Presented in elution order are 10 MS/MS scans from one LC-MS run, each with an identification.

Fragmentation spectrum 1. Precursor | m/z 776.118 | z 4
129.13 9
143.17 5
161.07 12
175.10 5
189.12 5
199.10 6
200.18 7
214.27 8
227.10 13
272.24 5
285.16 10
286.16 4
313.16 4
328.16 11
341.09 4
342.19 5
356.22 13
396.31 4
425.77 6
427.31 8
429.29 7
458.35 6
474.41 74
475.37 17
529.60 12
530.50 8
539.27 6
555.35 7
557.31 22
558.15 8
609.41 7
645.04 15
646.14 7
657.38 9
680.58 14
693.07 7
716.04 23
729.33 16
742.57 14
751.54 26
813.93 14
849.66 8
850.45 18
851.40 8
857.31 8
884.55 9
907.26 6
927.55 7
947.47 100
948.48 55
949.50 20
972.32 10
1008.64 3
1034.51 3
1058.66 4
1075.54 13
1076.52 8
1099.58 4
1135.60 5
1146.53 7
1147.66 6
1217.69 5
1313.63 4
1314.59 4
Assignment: GMPETTQPDKQCGQVAAAAAAQPPASHGPER
Estimated confidence: highly likely
Fragment matches: 947.47 y9, 474.41 y9++, 948.48 y9 isotope, 751.54 y16++ or b14++, 716.04 y15++ or y22+++, 850.45 y8, 645.04 y13++, 742.57 y16-H2O++ or b14-H2O++, 680.58 y14++, 1075.54 y10, 161.07 a2, 884.55 y19-H2O++, 851.40 y8 isotope, 1076.52 y10 isotope, 1146.53 y11, 609.41 y12++, 1147.66 y11 isotope, 425.77 y8++, 458.35 y4, 1217.69 y12, 175.10 y1, 189.12 b2, 1313.63 b27-H2O++

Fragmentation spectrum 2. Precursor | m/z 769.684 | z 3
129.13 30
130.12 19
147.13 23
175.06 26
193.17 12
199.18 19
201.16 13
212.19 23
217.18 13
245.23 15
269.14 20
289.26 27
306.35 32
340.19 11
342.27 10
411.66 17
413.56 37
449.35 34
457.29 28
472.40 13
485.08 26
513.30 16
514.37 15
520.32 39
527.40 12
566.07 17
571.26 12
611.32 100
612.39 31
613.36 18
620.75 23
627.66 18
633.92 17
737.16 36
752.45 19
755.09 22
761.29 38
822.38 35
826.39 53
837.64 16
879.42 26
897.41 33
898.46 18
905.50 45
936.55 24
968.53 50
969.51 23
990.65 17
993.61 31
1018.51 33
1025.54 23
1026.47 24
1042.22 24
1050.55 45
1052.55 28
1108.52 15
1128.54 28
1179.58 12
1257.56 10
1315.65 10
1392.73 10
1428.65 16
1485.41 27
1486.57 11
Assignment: [+42.0106]-MDRPAAAAAAGCEGGGGPNPGPAGGR
Estimated confidence: highly likely
Fragment matches: 611.32 y7, 826.39 b8, 968.53 b10, 1050.55 y13, 413.56 b8++, 822.38 y9, 449.35 b9++, 897.41 b9 or b20++, 306.35 y7++, 612.39 y7 isotope, 993.61 y12, 457.29 y5, 1128.54 b12, 289.26 y3, 175.06 y1, 485.08 b10++, 879.42 y10, 936.55 y11, 620.75 b13-NH3++ or b13-H2O++, 969.51 b10 isotope, 1025.54 b11, 411.66 y9++, 513.30 b11++, 1428.65 b16, 1179.58 y14, 1257.56 b13, 342.27 y4-H2O

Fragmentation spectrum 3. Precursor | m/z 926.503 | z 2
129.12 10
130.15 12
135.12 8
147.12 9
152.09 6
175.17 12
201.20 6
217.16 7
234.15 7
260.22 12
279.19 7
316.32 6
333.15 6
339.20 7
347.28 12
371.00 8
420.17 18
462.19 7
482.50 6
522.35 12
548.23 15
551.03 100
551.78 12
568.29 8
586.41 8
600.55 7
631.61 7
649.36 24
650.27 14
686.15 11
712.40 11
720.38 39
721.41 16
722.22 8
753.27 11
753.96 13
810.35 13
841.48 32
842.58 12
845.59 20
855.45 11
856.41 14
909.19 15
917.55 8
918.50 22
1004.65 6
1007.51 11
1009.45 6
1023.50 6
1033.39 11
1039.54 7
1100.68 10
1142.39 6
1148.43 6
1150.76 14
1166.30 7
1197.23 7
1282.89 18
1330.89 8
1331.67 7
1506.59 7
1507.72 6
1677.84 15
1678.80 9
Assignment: VREHPLLGPYVEDLSK
Estimated confidence: highly likely
Fragment matches: 845.59 b7, 130.15 y1-NH3, 347.28 y3, 522.35 b4, 1007.51 y9, 129.12 y1-H2O, 147.12 y1, 1330.89 y12, 917.55 precursor-H2O++, 217.16 y2-NH3, 631.61 b11++, 462.19 y4, 234.15 y2

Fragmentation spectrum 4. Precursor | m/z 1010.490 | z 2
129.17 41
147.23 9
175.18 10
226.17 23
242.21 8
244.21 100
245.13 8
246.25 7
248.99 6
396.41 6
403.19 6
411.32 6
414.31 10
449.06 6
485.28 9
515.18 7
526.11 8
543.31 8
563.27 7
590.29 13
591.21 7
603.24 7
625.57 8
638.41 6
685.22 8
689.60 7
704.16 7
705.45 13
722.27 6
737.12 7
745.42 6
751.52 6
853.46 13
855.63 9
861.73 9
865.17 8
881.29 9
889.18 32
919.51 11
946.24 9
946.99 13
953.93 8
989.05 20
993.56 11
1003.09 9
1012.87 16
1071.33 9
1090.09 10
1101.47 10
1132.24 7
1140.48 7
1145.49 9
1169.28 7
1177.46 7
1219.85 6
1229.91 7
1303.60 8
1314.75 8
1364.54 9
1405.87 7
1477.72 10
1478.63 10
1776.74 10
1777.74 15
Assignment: KIGDEYFTFITDCKDPK
Estimated confidence: highly likely
Fragment matches: 244.21 y2, 129.17 y1-H2O, 889.18 b15++, 226.17 y2-H2O, 705.45 y6, 853.46 b7, 590.29 y5, 919.51 y8, 1478.63 y12 isotope, 1776.74 b15, 1101.47 b9, 414.31 b4, 1477.72 y12, 147.23 y1, 861.73 y14++, 1314.75 y11, 242.21 b2, 543.31 b5, 515.18 a5, 396.41 b4-H2O

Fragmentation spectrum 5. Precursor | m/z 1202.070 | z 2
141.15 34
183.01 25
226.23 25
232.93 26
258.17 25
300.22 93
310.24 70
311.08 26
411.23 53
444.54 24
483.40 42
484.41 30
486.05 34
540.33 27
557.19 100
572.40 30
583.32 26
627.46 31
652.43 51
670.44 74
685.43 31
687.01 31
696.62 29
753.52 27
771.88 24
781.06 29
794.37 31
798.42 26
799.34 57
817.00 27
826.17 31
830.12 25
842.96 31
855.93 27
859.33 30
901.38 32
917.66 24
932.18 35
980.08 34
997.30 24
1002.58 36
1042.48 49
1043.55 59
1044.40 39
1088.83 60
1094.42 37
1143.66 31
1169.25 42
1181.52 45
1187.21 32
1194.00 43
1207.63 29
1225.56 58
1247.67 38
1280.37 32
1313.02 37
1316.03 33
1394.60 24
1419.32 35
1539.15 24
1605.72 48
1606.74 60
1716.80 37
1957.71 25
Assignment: IWEQIQPDLHTNDECVATYK
Estimated confidence: highly likely
Fragment matches: 557.19 b4, 300.22 b2, 670.44 b5, 310.24 y2, 411.23 y3, 652.43 b5-H2O, 1042.48 y9, 1605.72 y14, 1143.66 y10, 572.40 y10++, 540.33 b4-NH3, 798.42 b6, 997.30 b17++

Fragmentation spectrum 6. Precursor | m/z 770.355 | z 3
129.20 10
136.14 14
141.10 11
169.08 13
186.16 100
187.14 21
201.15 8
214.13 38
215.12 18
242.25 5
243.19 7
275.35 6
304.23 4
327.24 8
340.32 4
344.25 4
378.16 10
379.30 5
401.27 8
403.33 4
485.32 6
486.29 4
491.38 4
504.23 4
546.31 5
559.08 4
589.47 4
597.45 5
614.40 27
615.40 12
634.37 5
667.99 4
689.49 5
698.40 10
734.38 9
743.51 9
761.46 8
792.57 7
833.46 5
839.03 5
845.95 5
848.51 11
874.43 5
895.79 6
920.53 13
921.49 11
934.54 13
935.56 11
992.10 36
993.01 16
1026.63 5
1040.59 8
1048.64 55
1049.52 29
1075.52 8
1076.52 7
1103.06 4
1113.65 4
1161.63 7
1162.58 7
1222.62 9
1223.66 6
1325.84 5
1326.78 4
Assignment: NVIDGDLCEQFNSMEPNKQK
Estimated confidence: highly likely
Fragment matches: 186.16 a2, 1048.64 y18++, 214.13 b2, 992.10 y17++, 614.40 y5, 934.54 y16++, 615.40 y5 isotope, 848.51 b15++ or y14++, 129.20 y1-H2O or y2-H2O++, 743.51 y6, 1222.62 y10, 1075.52 y9, 327.24 b3, 1076.52 y9 isotope, 1223.66 y10 isotope, 275.35 y2, 874.43 y7, 403.33 y3

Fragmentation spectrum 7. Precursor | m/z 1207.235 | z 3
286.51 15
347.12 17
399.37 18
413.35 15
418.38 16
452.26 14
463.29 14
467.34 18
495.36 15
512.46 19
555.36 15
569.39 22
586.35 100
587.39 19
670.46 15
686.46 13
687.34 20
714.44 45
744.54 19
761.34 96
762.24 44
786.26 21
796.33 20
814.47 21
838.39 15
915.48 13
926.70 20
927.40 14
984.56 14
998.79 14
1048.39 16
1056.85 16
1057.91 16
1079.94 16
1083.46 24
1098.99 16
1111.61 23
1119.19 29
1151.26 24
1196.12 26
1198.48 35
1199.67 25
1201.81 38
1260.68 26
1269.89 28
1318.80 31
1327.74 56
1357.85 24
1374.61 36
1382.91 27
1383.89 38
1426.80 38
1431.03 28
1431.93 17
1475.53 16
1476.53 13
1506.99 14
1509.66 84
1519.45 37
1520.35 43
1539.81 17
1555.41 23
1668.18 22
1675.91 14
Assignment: IGVGGGAASSVQVQGDNTSDLDFGAVQRGDPEMEQK
Estimated confidence: highly likely
Fragment matches: 761.34 y6, 762.24 y6 isotope, 1383.89 b16, 1519.45 y28++, 1318.80 y24++, 1119.19 y20++, 1382.91 y25++, 1196.12 y22-H2O++, 1083.46 b13, 796.33 y14++, 512.46 b7, 467.34 y8++, 1475.53 y27++, 838.39 b11-H2O, 670.46 b9, 555.36 a8, 1675.91 y33++, 984.56 b12, 915.48 y8-H2O

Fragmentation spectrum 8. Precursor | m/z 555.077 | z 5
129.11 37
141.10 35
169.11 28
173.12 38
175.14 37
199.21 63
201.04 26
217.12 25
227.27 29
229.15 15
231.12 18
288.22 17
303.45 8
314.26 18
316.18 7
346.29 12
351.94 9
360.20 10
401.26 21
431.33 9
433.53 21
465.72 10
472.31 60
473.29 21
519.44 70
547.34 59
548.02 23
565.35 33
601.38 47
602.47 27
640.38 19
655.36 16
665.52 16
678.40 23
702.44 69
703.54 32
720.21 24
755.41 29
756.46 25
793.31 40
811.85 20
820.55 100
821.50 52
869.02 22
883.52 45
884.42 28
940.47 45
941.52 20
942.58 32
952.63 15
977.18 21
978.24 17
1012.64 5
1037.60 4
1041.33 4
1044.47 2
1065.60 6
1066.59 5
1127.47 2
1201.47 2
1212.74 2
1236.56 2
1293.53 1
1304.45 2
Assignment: KGYFEDRRPSANCDPFSVTEALIR
Estimated confidence: highly likely
Fragment matches: 820.55 b14++, 702.44 y6, 472.31 y4, 547.34 b14+++, 601.38 y5, 175.14 y1, 942.58 b16++, 703.54 y6 isotope, 169.11 b2-NH3, 678.40 y18+++, 869.02 b15++, 473.29 y4 isotope, 401.26 y3, 977.18 b17-H2O++, 288.22 y2, 351.94 y6++, 1236.56 b10

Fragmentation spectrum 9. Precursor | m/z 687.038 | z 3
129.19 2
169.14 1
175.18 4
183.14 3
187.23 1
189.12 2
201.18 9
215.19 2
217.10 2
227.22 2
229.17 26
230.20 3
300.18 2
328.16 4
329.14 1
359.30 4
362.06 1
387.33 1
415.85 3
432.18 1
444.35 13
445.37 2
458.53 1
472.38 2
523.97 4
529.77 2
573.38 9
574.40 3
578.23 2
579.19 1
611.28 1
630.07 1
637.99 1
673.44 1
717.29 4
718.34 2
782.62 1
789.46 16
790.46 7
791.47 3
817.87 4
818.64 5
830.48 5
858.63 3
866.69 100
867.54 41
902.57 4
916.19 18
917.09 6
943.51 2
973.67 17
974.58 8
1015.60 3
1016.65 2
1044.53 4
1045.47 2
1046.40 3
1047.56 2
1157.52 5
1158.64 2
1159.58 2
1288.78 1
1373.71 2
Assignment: IDVPANRYDLLCLEGLVR
Estimated confidence: highly likely
Fragment matches: 866.69 y15++, 229.17 b2, 916.19 y16++, 973.67 y17++, 789.46 y7, 444.35 y4, 573.38 y5, 201.18 a2, 790.46 y7 isotope, 1157.52 b10, 902.57 y8, 328.16 b3, 817.87 y14++, 175.18 y1, 1044.53 b9, 574.40 y5 isotope, 1015.60 y9, 1016.65 y9 isotope, 445.37 y4 isotope, 1158.64 b10 isotope, 1045.47 b9 isotope, 1373.71 b12, 387.33 y3

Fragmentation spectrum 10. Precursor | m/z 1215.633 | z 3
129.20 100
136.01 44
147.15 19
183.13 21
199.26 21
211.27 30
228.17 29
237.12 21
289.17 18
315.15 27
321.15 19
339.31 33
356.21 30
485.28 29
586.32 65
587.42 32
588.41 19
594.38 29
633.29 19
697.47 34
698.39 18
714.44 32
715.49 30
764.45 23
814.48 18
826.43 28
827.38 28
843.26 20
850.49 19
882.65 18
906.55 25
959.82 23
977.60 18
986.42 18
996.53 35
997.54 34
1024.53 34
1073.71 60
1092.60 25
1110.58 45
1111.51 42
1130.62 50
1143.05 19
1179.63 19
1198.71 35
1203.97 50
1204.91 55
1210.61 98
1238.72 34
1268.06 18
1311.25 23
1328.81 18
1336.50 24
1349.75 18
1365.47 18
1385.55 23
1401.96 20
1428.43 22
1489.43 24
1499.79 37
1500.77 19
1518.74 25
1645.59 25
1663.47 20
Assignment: LNKPFLFDTKPLIVQYEVNFQNGIECGGAYVK
Estimated confidence: highly likely
Fragment matches: 129.20 y1-H2O, 1073.71 b18++, 1130.62 b19++, 1203.97 b20++, 1110.58 y11, 136.01 imm Y, 1499.79 y14, 996.53 y10, 1024.53 b17++, 1238.72 y12, 697.47 y7, 339.31 b3-NH3, 356.21 b3, 594.38 y6, 228.17 b2, 826.43 y8, 1092.60 y11-H2O, 1645.59 y29++, 959.82 b16++, 764.45 b13++, 1500.77 y14 isotope, 147.15 y1, 698.39 y7 isotope, 1268.06 b21++

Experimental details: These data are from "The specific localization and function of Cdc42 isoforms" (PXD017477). Species of origin: Homo sapiens. GFP-Trap pull-down from transfected HEK cell lysates, on-bead trypsin/LysC digestion, C18 StageTip desalting; nanoLC C18 50 cm, 100 min gradient, Orbitrap Fusion with HCD and ion-trap MS/MS; Sequest HT/Proteome Discoverer search results (.msf). Experimental condition: strain: HEK; material: cell lysate; extract: GFP-Trap immunoprecipitation, on-bead trypsin/LysC digest; time: 2 days after transfection. The protein sample was treated with trypsin for digestion. Tandem mass spectra were obtained on Orbitrap Fusion by means of HCD fragmentation. Expect fragment mass errors of up to 0.5 m/z.